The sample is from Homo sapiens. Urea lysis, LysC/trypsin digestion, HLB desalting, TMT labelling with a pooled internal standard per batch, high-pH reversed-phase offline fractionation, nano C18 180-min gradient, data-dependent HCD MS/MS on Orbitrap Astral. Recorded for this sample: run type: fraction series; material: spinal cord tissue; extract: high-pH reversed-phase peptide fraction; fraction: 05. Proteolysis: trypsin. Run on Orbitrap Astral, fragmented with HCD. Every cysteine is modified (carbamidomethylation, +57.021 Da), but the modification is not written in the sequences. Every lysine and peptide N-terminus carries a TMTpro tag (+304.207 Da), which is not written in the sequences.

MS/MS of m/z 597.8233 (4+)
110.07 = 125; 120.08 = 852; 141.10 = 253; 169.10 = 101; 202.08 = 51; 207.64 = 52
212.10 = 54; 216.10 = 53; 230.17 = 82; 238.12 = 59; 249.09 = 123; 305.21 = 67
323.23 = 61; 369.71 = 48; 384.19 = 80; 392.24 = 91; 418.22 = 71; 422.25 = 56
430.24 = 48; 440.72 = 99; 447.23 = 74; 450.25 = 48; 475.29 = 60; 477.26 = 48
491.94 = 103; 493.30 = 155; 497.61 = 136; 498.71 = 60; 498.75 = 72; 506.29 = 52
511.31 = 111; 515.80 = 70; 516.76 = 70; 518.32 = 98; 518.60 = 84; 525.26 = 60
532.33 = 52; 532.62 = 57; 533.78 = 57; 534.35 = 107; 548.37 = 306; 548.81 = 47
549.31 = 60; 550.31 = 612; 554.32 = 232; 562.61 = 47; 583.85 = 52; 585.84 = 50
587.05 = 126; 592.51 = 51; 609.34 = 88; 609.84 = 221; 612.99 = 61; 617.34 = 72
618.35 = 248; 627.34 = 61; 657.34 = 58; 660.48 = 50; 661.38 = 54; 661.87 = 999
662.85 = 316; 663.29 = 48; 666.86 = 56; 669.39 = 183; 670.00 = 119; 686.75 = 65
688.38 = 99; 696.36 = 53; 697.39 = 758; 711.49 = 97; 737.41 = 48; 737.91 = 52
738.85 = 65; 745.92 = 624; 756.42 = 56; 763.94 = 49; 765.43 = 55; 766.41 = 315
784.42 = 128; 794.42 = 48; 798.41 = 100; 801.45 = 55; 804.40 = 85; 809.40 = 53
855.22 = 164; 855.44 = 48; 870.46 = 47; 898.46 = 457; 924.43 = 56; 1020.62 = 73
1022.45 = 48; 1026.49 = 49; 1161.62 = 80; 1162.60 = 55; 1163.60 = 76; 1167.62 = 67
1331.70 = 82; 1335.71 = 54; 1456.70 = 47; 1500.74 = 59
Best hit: STGFSNPASQSTSQRPK
Reliability: 0.99
Could also be: n/a
Error: -2.1 ppm; Share of listed intensity explained: 60%; Bonds covered: 11 of 16; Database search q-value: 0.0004; Protein's organism: Homo sapiens; Measured neutral mass: 2387.264 Da; Order not shown by the fragments: P7-A8, T12-R15, P16-K17
Explained peaks: 120.08 (Imm-F) | 141.10 (int. PA-CO) | 169.10 (int. PA) | 202.08 (int. SN) | 212.10 (int. NP) | 305.21 (whole tag) | 384.19 (int. PASQ) | 392.24 (b1+) | 475.29 (b2-H2O+) | 493.30 (b2+) | 497.61 (y11+++) | 548.37 (y2+) | 550.31 (b3+) | 554.32 (y7++) | 609.34 (y8-H2O++) | 609.84 (y8-NH3++) | 618.35 (y8++) | 661.87 (y9++) | 669.39 (a4+) | 688.38 (y10-H2O++) | 697.39 (b4+) | 737.41 (y11-NH3++) | 737.91 (y11-NH3++ isotope) | 745.92 (y11++) | 756.42 (a5+) | 766.41 (b5-H2O+) | 784.42 (b5+) | 794.42 (y12-NH3++) | 870.46 (a6+) | 898.46 (b6+) | 1020.62 (y6+)